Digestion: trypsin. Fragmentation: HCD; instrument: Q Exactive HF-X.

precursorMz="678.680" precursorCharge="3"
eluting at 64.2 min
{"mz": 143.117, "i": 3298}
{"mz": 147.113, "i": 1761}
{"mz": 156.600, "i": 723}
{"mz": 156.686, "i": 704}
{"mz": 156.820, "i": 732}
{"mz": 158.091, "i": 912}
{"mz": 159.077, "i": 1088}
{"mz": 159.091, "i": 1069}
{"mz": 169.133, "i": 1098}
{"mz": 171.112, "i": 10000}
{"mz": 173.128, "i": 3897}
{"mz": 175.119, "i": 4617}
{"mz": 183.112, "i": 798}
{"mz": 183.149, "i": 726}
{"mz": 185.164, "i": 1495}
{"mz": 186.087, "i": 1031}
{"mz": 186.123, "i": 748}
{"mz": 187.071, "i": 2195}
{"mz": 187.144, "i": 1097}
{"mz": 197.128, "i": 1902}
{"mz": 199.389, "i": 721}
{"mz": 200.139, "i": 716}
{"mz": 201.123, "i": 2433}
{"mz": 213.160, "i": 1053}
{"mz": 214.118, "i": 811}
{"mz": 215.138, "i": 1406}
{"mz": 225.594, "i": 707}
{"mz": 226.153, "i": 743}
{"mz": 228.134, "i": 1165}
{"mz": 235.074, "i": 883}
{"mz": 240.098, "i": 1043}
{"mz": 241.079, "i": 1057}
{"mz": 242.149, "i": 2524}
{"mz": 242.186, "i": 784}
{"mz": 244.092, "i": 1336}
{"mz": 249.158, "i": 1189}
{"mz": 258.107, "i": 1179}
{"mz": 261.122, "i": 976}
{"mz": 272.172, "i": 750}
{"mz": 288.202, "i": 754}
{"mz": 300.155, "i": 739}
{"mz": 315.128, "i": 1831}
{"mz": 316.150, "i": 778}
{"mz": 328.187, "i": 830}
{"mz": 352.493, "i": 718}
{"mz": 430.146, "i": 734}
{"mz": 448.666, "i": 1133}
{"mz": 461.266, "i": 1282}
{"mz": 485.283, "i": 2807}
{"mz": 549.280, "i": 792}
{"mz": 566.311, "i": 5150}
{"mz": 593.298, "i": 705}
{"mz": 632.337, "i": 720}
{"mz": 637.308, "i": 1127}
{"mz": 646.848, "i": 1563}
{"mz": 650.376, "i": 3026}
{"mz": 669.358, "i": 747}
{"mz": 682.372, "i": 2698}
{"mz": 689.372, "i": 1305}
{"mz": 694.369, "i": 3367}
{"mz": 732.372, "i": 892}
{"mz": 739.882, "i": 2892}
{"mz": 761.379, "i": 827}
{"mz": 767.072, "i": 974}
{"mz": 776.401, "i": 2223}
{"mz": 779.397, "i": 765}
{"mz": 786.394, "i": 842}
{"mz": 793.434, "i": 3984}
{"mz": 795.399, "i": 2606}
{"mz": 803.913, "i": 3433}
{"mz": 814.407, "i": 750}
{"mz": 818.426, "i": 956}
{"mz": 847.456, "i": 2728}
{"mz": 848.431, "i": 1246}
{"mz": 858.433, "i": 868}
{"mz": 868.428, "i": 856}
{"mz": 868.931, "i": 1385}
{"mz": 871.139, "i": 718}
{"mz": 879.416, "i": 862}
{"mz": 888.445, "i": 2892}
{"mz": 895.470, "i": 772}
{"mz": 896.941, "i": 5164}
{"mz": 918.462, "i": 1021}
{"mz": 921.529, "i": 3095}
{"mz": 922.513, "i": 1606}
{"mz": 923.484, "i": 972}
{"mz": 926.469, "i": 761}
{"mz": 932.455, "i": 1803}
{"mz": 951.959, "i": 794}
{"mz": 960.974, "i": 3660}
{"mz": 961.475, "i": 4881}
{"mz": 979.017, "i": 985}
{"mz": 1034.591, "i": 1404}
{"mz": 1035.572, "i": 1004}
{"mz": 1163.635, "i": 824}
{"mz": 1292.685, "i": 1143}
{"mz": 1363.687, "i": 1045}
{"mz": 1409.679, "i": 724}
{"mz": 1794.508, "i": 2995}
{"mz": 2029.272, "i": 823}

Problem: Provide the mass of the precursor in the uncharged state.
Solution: Neutral mass: 2033.018 Da; formula: (m/z − 1.00728) × 3.

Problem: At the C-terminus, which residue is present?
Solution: It is arginine (R).

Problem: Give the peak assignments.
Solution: y(1) (175.119), y(4) (566.311), y(5) (694.369), y(6) (793.434), y(7) (921.529), y(7)++ (461.266), y(9) (1163.635), y(10) (1292.685), y(10)++ (646.848), y(11)++ (682.372), y(12)++ (739.882), y(13)++ (803.913), y(14)++ (868.428), y(15)++ (896.941), y(16)++ (932.455), y(17)++ (960.974), b(2) (171.112), b(3) (242.149), y(1)-NH3 (158.091), y(4)-NH3 (549.280), y(6)-NH3 (776.401), y(13)-NH3++ (795.399), y(15)-NH3++ (888.445), y(17)-H2O++ (951.959), b(16)-NH3++ (848.431), a(2) (143.117), internal GE-CO (159.077), internal GAG (186.087), internal GE (187.071), internal VQ-CO (200.139), internal VQ (228.134), internal EQ-H2O (240.098), internal IK (242.186), internal QD (244.092), internal EQ (258.107), internal GEQ (315.128), y(14)++ isotope (868.931), y(17)++ isotope (961.475)

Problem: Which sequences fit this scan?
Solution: LGAGEQDAEEIKVQPFFR
Est. probability: 99%

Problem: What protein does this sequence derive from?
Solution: Serine/threonine-protein kinase N3 (PKN3, Q6P5Z2), residues 802 to 819.

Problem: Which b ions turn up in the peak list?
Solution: b2 and b3.

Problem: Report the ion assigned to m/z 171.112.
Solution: m/z 171.112: b(2), the first 2 residues (LG), charge 1+.